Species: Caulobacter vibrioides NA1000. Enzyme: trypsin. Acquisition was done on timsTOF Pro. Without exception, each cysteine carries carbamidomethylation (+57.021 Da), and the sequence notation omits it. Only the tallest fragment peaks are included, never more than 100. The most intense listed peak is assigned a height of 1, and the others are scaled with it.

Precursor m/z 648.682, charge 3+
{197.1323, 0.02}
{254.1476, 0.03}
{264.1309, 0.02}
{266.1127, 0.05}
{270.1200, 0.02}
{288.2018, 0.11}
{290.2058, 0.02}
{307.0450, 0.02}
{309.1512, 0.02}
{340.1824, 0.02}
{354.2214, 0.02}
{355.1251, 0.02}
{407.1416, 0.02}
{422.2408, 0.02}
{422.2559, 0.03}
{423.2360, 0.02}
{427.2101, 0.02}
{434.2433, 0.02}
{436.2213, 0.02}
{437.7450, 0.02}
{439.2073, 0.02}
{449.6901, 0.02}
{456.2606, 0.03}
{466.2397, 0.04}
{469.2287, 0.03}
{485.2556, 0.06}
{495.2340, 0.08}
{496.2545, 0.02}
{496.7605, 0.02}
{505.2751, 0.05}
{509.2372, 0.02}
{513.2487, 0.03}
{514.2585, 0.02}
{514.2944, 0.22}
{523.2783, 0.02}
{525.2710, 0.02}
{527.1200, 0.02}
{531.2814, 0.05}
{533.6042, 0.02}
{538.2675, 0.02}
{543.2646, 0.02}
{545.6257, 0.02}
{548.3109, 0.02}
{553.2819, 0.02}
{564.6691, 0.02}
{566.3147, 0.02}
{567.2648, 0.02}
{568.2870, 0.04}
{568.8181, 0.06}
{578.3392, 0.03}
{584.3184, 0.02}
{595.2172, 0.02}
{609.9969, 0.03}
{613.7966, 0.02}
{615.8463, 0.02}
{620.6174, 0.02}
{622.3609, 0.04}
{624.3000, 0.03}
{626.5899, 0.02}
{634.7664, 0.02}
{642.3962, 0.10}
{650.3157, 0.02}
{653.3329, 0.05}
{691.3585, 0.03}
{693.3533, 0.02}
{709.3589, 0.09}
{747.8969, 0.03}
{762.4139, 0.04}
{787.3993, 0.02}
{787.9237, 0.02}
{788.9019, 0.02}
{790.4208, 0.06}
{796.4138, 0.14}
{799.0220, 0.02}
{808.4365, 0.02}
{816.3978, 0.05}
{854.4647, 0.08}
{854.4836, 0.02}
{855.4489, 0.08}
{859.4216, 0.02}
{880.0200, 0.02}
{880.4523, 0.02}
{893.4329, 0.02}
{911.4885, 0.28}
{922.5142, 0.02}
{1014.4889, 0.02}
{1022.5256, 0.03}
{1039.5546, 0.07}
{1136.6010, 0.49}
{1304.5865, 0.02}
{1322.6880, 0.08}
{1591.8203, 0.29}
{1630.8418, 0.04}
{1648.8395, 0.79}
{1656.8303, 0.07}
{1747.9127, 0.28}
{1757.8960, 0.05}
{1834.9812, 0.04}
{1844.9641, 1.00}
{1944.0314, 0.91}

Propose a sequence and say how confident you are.
1) VPVGPATWPQGPDKPEIR	0.99

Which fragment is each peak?
197.13 -> b2, 254.15 -> internal-PVG, 288.20 -> y2, 422.24 -> internal-PVGPA, 513.25 -> internal-TWPQ, 514.29 -> y4, 622.36 -> b7, 642.40 -> y5, 653.33 -> y11-NH3++, 747.90 -> y13++, 787.40 -> y14-H2O++, 790.42 -> b8-H2O, 796.41 -> y14++, 808.44 -> b8, 816.40 -> y15-NH3++, 854.46 -> y7, 911.49 -> y8, 1022.53 -> y9-NH3, 1039.55 -> y9, 1136.60 -> y10, 1322.69 -> y11, 1591.82 -> y14, 1630.84 -> y15-H2O, 1648.84 -> y15, 1656.83 -> b16, 1747.91 -> y16, 1844.96 -> y17, 1944.03 -> parent

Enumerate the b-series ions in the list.
b2, b7, b8 and b16.

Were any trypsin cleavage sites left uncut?
None were missed.

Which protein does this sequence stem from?
Lysophospholipid acyltransferase (CCNA_00306, A0A0H3C491), residues 61 to 78.

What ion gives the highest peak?
m/z 1844.9641 is y17: the last 17 residues (PVGPATWPQGPDKPEIR), charge 1+.